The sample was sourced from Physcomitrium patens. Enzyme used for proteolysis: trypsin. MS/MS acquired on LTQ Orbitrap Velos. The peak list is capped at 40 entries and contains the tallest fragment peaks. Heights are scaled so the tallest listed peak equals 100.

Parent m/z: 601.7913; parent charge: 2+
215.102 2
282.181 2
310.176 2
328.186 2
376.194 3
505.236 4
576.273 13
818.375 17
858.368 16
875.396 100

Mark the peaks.
376.194 -> y3 | 505.236 -> y4 | 576.273 -> y5 | 818.375 -> y7 | 875.396 -> y8 | 215.102 -> b2 | 328.186 -> b3 | 858.368 -> y8-NH3 | 310.176 -> b3-H2O

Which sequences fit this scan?
(+42.01)-ATLGNQAESNR
Reliability: confident

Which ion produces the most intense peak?
m/z 875.396 represents y8, namely the last 8 residues (GNQAESNR), charge 1+.